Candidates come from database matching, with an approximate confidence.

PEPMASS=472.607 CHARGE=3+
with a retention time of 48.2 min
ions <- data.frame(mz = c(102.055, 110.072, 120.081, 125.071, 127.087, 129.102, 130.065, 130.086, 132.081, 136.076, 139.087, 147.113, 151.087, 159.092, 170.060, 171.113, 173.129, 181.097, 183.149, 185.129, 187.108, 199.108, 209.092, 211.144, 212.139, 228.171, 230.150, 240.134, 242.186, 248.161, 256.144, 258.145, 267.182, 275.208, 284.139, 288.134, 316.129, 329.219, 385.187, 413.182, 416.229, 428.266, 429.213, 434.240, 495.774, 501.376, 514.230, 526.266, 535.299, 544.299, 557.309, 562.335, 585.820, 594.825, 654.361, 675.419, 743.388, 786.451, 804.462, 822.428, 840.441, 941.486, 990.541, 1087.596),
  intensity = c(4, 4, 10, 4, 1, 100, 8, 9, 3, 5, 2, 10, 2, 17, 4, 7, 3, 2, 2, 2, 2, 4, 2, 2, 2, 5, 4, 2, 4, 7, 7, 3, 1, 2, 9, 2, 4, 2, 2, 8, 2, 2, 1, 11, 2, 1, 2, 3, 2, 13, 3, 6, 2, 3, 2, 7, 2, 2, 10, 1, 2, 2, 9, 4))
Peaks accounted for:
129.102 → y1-18
159.092 → Imm-W
544.299 → y8^2
434.240 → y3
147.113 → y1
804.462 → y6
990.541 → y7
130.086 → y1-17
413.182 → internal-PWE
675.419 → y5
248.161 → y2
562.335 → y4
228.171 → b2
102.055 → Imm-E
1087.596 → y8
230.150 → y2-18
526.266 → internal-PWEL
557.309 → internal-WELK
594.825 → y9^2
495.774 → y7^2
786.451 → y6-18
514.230 → internal-TPWE
416.229 → y3-18
329.219 → b3
840.441 → internal-PWELKW
654.361 → internal-PWELK
535.299 → y8-18^2
585.820 → y9-18^2
428.266 → internal-LKW
211.144 → b2-17
385.187 → internal-TPW
429.213 → internal-WEL
Candidates, best first:
- VKTPWELKWTK, probability 0.99
Mods: none; Elemental formula: C69H106N16O16; Bond coverage: 9 of 10; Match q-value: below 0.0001; Precursor neutral mass: 1414.799 Da; Order not shown by the fragments: V1-K2

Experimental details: The sample was sourced from Mus musculus. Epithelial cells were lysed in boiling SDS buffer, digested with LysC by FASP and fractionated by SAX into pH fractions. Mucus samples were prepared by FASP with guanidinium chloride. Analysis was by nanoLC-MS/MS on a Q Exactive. The sample: fraction: SAX fraction pH 3. The fragments were produced by HCD.